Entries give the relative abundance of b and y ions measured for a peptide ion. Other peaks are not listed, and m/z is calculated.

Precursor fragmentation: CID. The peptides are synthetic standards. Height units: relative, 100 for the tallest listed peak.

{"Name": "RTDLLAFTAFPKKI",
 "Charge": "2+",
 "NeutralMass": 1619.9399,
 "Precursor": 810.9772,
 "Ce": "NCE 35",
 "mass": [258.156,260.197,373.183,388.292,409.232,459.756,476.287,485.345,486.267,495.274,568.347,568.809,599.351,617.335,624.889,632.413,670.388,681.382,682.403,703.450,732.927,745.430,804.498,817.457,918.504,951.566,989.541,1022.603,1135.687,1136.610,1233.663,1248.771,1361.758,1363.798,1464.846],
 "h": [0.4,5.2,12.0,1.3,0.7,1.6,0.6,22.4,6.8,0.4,1.6,1.6,5.5,1.1,3.4,4.9,8.9,2.1,2.3,3.9,2.5,100.0,1.6,3.9,8.2,2.0,15.5,3.0,1.7,84.8,1.2,8.1,13.3,3.9,1.0],
 "label": ["b2","y2","b3","y3","b7++","b8++","y8++","y4","b4","b9++","y10++","b10++","b5","b11++","y11++","y5","b6","b12++","y12++","y6","y13++","b13++","y7","b7","b8","y8","b9","y9","y10","b10","b11","y11","b12","y12","y13"]}

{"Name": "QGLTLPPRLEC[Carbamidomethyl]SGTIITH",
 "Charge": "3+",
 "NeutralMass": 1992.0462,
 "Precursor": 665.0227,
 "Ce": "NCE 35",
 "mass": [242.150,257.124,299.171,321.184,370.208,400.219,432.259,483.293,488.801,509.237,513.303,553.322,565.779,584.340,610.356,641.362,643.830,692.356,705.364,728.394,740.882,797.424,812.430,847.948,863.510,868.972,888.424,904.490,919.496,933.001,976.594,1017.467,1105.636,1130.551,1383.705,1593.842],
 "h": [0.2,1.0,3.1,0.1,1.0,1.1,0.1,0.8,0.5,0.2,3.0,0.8,0.6,1.0,1.0,2.3,3.0,2.3,0.1,0.5,100.0,12.7,0.6,21.6,0.1,0.7,1.4,6.6,0.9,1.8,0.1,0.5,0.1,0.2,0.1,0.1],
 "label": ["y4++","y2","b3","y6++","y3","b4","b8++","y4","b9++","y9++","b5","b10++","y10++","y5","b6","y6","y11++","y12++","b13++","y7","y13++","y14++","b15++","y15++","b8","b16++","y8","y16++","b17++","y17++","b9","y9","b10","y10","y12","y14"]}

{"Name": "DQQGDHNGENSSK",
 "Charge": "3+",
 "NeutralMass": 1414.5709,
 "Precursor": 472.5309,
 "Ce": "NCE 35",
 "mass": [147.113,161.092,218.114,234.145,244.093,282.635,311.146,321.177,341.133,368.167,372.151,398.154,426.665,429.173,435.220,436.696,494.210,522.721,544.200,548.208,564.262,586.750,591.724,621.284,635.240,735.327,795.302,872.386,981.366,1044.434,1182.441],
 "h": [1.2,0.2,0.5,1.5,24.6,0.7,2.0,1.9,4.9,3.1,12.3,5.0,8.1,7.3,13.7,18.7,6.1,59.4,2.4,3.4,7.0,100.0,6.9,7.4,16.2,2.9,0.3,0.5,0.4,0.6,0.4],
 "label": ["y1","y3++","y4++","y2","b2","y5++","y6++","y3","b6++","y7++","b3","b7++","b8++","b4","y4","y8++","y9++","y10++","b5","b10++","y5","y11++","b11++","y6","b12++","y7","b7","y8","b9","y10","b11"]}

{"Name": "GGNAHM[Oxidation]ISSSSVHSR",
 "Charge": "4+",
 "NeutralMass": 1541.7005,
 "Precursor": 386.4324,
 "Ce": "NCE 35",
 "mass": [115.050,166.764,175.119,200.109,219.098,224.786,229.093,249.643,262.151,282.807,292.616,293.159,300.130,336.675,349.158,369.513,380.191,392.674,399.210,415.200,423.707,427.860,436.190,437.189,438.879,456.870,476.893,480.249,495.900,498.278,523.222,553.767,572.756,584.225,585.310,622.296,641.286,672.342,684.802,697.309,759.374,784.341,846.406],
 "h": [2.3,0.1,1.0,1.5,0.3,0.1,1.5,0.2,1.3,0.9,0.2,1.5,1.2,2.5,5.0,7.2,16.8,1.1,2.7,16.1,18.3,0.8,0.7,1.3,37.3,0.6,100.0,3.1,3.2,0.9,0.7,1.1,0.1,0.5,1.0,0.8,0.1,0.3,0.1,0.2,0.1,0.2,0.1],
 "label": ["b2","y4+++","y1","y3++","b5++","y6+++","b3","y4++","y2","y8+++","b6++","y5++","b4","y6++","b7++","y10+++","y7++","b8++","y3","y11+++","y8++","b13+++","b9++","b5","y12+++","b14+++","y13+++","y9++","y14+++","y4","b11++","y10++","b12++","b6","y5","y11++","b13++","y6","b14++","b7","y7","b8","y8"]}

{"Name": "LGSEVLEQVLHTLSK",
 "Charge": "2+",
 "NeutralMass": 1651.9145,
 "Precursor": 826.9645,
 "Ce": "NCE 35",
 "mass": [234.145,258.145,347.229,387.187,399.248,448.277,463.277,486.256,527.798,584.340,585.336,599.340,603.330,633.874,653.854,698.396,698.420,710.396,728.383,741.912,753.912,770.422,797.488,856.441,925.547,955.509,1054.589,1068.594,1167.673,1205.652,1266.742,1306.700,1395.784,1419.784,1482.816,1506.816,1539.838],
 "h": [2.9,1.5,10.1,7.0,0.9,50.3,0.3,15.8,1.1,6.3,77.6,8.8,4.7,15.4,7.3,79.1,79.1,14.2,12.6,29.1,9.8,23.5,38.6,10.8,50.6,27.0,88.7,26.7,100.0,54.6,18.6,19.9,1.7,25.7,0.3,13.2,0.2],
 "label": ["y2","b3","y3","b4","y7++","y4","y8++","b5","y9++","y10++","y5","b6","b11++","y11++","b12++","y12++","y6","b13++","b7","y13++","b14++","y14++","y7","b8","y8","b9","y9","b10","y10","b11","y11","b12","y12","b13","y13","b14","y14"]}

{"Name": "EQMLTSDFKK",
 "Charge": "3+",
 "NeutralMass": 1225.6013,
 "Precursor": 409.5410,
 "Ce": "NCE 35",
 "mass": [147.113,211.642,258.108,269.155,275.208,312.671,363.195,389.149,419.737,422.276,485.257,502.233,537.303,603.281,624.335,690.313,725.383,805.340,838.467],
 "h": [1.1,3.7,0.9,1.4,0.8,32.9,100.0,2.5,52.3,0.6,92.6,0.9,0.7,0.2,1.9,0.5,0.6,0.1,0.2],
 "label": ["y1","y3++","b2","y4++","y2","y5++","y6++","b3","y7++","y3","y8++","b4","y4","b5","y5","b6","y6","b7","y7"]}

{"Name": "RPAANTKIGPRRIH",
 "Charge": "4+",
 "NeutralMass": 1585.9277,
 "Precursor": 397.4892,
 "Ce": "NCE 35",
 "mass": [156.077,163.103,213.135,245.817,247.145,254.161,269.161,283.512,284.840,291.185,303.847,306.167,325.198,326.210,336.198,339.712,359.893,368.222,370.214,388.232,396.235,397.907,421.586,424.764,425.262,440.265,445.265,455.267,477.616,477.960,488.812,510.278,539.336,596.357,611.326,631.876,667.394,678.416,715.921,716.436,739.421,852.505],
 "h": [18.5,0.3,2.1,1.8,1.3,8.5,5.7,3.6,1.9,1.1,1.5,3.2,21.0,8.8,1.1,14.1,23.9,39.6,4.8,23.8,0.1,0.9,3.6,100.0,100.0,12.6,5.2,5.6,77.0,77.0,44.3,80.2,39.3,12.5,8.8,4.0,2.5,0.2,5.4,5.4,0.6,0.1],
 "label": ["y1","b3++","y3++","y6+++","b7+++","b2","y2","y7+++","b8+++","y4++","b9+++","b6++","b3","y8+++","b10+++","y5++","y9+++","y6++","b7++","b11+++","b4","y10+++","y11+++","y7++","y3","b12+++","y12+++","b9++","y13+++","b13+++","y8++","b5","y9++","y10++","b6","y11++","y12++","y5","y13++","b13++","b7","b8"]}